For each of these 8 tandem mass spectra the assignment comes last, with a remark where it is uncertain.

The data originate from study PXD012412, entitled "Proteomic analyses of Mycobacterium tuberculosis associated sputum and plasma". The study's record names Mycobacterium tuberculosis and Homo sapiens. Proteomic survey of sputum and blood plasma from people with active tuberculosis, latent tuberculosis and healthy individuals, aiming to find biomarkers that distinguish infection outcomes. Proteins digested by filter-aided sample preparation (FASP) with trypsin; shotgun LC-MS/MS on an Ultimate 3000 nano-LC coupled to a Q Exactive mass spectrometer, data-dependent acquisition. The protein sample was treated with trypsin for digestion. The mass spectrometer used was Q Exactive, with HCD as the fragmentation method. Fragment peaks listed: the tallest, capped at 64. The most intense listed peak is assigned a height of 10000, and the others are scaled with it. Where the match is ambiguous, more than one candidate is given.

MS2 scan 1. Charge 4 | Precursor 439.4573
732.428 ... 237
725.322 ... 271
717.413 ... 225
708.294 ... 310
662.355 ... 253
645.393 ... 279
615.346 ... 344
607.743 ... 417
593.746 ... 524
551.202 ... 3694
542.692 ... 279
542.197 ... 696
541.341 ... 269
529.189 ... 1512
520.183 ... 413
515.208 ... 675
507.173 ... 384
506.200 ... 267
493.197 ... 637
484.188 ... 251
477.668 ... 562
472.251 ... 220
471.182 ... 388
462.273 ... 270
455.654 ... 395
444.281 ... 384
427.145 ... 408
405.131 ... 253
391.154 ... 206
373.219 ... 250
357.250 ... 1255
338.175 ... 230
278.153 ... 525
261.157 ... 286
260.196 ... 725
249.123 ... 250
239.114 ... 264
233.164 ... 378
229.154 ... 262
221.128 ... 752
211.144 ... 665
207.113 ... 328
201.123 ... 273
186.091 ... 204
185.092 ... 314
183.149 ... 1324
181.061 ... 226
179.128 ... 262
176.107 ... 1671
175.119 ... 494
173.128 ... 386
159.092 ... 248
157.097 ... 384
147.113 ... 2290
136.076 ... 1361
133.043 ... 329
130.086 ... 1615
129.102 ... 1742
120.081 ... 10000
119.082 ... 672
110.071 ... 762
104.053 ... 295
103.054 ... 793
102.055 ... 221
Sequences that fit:
1. FTC[Carbamidomethyl]TVTHTDLPSPLK with a calcium ion in place of two protons (+37.947 Da) (unlocalised) (0.90)
Peak assignments: Imm-F 120.08, b9++ 551.20, y1+ 147.11, y1-H2O+ 129.10, y1-NH3+ 130.09, internal LP-CO 183.15, y3+ 357.25, Imm-H 110.07, a2+ 221.13, y2+ 260.20, b9-H2O++ 542.20, internal LP 211.14, b10++ 607.74, internal TV-CO 173.13, y4+ 444.28, internal PS-CO 157.10, Imm-C(cam) 133.04, internal PS 185.09, internal TV 201.12, internal TH 239.11, y3++ 179.13, b2+ 249.12

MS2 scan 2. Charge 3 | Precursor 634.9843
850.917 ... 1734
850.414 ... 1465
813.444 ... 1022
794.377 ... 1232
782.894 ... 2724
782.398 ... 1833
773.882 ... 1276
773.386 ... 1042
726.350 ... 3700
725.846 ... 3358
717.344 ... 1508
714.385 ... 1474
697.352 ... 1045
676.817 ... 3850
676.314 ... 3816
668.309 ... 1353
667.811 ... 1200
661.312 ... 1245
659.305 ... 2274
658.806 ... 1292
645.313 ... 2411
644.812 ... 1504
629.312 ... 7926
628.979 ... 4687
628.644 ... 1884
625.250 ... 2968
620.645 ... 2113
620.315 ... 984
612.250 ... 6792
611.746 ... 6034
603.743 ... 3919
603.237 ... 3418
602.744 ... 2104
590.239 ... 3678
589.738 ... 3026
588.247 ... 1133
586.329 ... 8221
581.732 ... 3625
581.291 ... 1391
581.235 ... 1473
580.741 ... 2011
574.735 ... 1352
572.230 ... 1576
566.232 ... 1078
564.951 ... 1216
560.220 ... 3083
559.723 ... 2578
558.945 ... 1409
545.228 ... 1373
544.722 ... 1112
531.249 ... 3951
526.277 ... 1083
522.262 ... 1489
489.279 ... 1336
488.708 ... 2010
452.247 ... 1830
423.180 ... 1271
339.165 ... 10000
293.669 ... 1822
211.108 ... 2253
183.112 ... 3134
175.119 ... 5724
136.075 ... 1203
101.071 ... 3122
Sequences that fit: no peptide assigned

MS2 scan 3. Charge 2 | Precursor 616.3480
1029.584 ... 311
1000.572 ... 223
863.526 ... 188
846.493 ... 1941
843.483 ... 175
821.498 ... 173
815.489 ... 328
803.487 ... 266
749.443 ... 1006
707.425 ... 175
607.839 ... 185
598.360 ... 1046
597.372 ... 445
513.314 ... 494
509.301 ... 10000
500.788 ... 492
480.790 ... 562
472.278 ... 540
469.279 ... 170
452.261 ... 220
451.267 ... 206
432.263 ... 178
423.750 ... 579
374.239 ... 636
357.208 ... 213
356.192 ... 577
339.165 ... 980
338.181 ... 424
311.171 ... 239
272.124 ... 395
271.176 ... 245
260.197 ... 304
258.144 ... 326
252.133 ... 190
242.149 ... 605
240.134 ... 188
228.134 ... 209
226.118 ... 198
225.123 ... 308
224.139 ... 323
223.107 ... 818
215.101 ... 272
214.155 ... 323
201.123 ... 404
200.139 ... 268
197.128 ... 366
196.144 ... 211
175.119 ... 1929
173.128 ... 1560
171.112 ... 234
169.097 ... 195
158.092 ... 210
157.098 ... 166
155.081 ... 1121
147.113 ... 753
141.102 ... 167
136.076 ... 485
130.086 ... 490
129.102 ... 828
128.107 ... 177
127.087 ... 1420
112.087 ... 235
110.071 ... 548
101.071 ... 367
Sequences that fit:
1. VDGPPPRPQLR (0.99)
Mods: none; Calculated monoisotopic mass: 1230.6833 Da; Precursor error: -1.5 ppm; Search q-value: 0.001; Order not fixed by the main ion series: V1-D2, P5-R7, P8-L10
Peak assignments: y9++ 509.30, y7-NH3+ 846.49, y1+ 175.12, internal GP-CO 127.09, internal GP 155.08, y6-NH3+ 749.44, internal QL 242.15, y7-NH3++ 423.75, y8++ 480.79, y8-NH3++ 472.28, y4+ 513.31, y9-NH3++ 500.79, b3+ 272.12, Imm-Q 101.07, internal QL-CO 214.16, b2+ 215.10, y2-NH3+ 271.18, Imm-R-NH3 112.09, y9-NH3+ 1000.57, y1-NH3+ 158.09, internal PQ 226.12, internal GPP 252.13, y7+ 863.53, precursor-NH3++ 607.84, y7++ 432.26

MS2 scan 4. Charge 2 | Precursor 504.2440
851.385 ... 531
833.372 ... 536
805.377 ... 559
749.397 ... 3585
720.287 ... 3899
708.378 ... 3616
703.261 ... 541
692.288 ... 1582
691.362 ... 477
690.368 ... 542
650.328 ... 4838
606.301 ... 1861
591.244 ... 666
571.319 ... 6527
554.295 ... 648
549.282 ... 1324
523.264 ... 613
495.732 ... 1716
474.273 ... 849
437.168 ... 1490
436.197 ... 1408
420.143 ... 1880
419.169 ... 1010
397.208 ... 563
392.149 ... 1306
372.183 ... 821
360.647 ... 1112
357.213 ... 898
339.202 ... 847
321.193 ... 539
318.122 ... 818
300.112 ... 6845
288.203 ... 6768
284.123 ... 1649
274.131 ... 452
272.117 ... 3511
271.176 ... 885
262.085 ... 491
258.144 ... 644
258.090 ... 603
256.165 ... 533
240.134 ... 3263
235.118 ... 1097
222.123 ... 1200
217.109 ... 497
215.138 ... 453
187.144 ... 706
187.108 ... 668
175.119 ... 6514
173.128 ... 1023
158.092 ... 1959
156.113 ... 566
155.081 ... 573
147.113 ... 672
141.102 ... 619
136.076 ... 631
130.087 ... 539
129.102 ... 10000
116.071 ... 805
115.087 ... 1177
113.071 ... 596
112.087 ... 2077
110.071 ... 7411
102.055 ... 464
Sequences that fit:
1. C[Pyro-carbamidomethyl]RHPGELR (0.75)
2. other (0.25)
Peak assignments: Imm-H 110.07, b2+ 300.11, y2+ 288.20, y5+ 571.32, y1+ 175.12, b6+ 720.29, y6+ 708.38, a2+ 272.12, Imm-R-NH3 112.09, y1-NH3+ 158.09, b3-NH3+ 420.14, precursor-NH3++ 495.73, internal PGE 284.12, a6+ 692.29, b3+ 437.17, b6++ 360.65, internal HP 235.12, y2-NH3+ 271.18, b5+ 591.24, y5-NH3+ 554.30, internal PG 155.08, internal PGEL 397.21, a7+ 805.38, y6-H2O+ 690.37, b6-NH3+ 703.26, b7+ 833.37, Imm-E 102.06

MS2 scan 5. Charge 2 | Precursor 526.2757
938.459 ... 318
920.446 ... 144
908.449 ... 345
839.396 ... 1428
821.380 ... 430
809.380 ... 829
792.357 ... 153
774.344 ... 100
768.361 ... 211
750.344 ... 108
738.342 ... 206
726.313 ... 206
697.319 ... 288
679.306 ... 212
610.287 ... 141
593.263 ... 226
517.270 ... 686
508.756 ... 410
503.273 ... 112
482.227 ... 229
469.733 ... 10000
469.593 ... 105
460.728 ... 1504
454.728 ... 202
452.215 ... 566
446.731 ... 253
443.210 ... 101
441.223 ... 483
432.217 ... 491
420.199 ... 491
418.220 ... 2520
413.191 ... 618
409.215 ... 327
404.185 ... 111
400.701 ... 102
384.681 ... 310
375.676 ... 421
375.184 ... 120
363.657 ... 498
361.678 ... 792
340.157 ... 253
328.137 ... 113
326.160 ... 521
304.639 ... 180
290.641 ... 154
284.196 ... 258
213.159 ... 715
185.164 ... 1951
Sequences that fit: none found

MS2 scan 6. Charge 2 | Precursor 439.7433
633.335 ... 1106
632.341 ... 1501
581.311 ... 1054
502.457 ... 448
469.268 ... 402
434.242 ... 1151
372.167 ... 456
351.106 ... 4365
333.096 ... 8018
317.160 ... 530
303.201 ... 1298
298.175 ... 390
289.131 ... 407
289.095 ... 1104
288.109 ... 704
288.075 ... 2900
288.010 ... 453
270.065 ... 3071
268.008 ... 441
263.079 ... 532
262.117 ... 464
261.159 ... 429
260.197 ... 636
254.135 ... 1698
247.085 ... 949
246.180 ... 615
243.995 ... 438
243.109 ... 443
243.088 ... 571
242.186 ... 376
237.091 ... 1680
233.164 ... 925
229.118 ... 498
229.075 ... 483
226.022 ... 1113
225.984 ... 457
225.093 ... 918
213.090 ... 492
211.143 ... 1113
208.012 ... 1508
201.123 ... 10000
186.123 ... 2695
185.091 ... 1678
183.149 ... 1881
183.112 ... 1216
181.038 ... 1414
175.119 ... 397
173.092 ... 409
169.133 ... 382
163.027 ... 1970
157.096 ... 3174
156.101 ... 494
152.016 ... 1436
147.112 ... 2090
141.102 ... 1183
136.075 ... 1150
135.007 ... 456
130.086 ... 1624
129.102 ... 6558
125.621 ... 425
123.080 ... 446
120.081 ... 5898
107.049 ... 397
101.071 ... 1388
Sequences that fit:
1. SPLFMGKV (0.75)
2. other (0.25)
Peak assignments: Imm-F 120.08, a2+ 157.10, b2+ 185.09, y3+ 303.20, y4+ 434.24, y5+ 581.31, y2+ 246.18, b3+ 298.18

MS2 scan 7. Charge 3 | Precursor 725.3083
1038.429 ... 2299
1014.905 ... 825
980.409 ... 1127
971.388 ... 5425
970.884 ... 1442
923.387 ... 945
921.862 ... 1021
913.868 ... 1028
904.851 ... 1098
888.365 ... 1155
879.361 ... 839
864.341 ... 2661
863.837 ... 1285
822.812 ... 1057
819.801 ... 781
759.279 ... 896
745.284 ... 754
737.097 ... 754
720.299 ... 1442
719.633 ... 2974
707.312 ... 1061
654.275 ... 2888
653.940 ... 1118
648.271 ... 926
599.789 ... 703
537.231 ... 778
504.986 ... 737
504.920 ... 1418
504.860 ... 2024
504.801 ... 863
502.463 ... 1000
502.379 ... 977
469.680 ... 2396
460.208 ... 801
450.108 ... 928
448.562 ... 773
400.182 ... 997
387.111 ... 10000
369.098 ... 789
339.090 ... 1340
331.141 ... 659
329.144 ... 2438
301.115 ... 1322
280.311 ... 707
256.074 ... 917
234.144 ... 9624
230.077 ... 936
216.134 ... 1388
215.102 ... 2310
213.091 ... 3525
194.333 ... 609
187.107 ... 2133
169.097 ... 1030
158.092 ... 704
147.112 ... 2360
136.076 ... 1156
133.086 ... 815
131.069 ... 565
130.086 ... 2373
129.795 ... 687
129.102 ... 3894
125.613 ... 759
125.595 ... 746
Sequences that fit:
1. VDNALQSGNSQESVTEQDSK + a calcium ion in place of two protons (+37.947 Da) (site open) (0.40)
2. other (0.60)
Peak assignments: y2+ 234.14, y1-H2O+ 129.10, precursor-NH3+++ 719.63, b3+ 329.14, y1-NH3+ 130.09, y1+ 147.11, b2+ 215.10, a2+ 187.11, y2-H2O+ 216.13, internal DNA 301.12, y18++ 980.41, y18+++ 653.94, y15-NH3++ 822.81, b4+ 400.18, y17++ 923.39, y16-NH3++ 879.36

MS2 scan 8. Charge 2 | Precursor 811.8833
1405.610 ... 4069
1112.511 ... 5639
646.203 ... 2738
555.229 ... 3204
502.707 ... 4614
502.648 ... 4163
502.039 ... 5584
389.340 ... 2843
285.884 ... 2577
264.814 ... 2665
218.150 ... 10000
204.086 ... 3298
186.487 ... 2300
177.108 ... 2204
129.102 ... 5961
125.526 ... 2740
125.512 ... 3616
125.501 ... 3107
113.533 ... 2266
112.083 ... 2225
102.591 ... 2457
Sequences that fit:
1. KSSMQTGAGLNQGENV with an M+2 precursor (0.35)
2. KSSMQTGAGLNQGEN[Deamidated]V with an M+1 precursor (0.10)
3. KSSMQTGAGLN[Deamidated]QGENV with an M+1 precursor (0.05)
4. other (0.50)
A deamidated peptide is hard to tell from a heavier isotope of the unmodified one.
Peak assignments (best match): y14+ 1405.61